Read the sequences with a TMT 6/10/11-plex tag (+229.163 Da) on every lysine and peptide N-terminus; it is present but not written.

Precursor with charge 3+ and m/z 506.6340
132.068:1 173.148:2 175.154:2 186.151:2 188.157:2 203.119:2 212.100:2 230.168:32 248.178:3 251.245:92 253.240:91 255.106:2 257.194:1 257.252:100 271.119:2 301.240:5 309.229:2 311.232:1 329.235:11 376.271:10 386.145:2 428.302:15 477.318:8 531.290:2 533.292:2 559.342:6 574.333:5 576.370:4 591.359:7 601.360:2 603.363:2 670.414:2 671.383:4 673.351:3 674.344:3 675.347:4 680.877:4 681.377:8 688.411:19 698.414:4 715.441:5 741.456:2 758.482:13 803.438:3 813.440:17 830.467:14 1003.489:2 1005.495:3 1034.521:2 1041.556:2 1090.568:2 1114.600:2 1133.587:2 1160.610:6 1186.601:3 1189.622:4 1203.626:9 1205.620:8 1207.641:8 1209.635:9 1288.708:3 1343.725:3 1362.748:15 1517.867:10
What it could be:
* VVMRDPNTK (prob. 0.99)
Modifications: only the fixed ones
Elemental formula: C60[13C]8H118N16[15N]2O18S
Theoretical neutral mass: 1516.8801 Da
Mass error: +0.0 ppm
Share of listed intensity explained: 29%
Observed mass: 1516.880 Da
Cleavage: one end was not made by the enzyme
Residues the ladder does not order: none
Annotation:
230.168 → intact tag
301.240 → a1
329.235 → b1
376.271 → y1
428.302 → b2
477.318 → y2
559.342 → b3
574.333 → y3-NH3
591.359 → y3
671.383 → y4-NH3
688.411 → y4
698.414 → b4-NH3
715.441 → b4
803.438 → y5
813.440 → b5-NH3
830.467 → b5
1041.556 → b7
1090.568 → y7
1517.867 → prec

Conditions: Sample: Homo sapiens. Recorded for this sample: material: cells; strain: RKO; clinical group: colorectal carcinoma; extract: MHC class I immunoprecipitation (W6/32); tmt channels: four technical replicates of one cell line (126-129). The protease here was trypsin. Instrument: Orbitrap Exploris 480.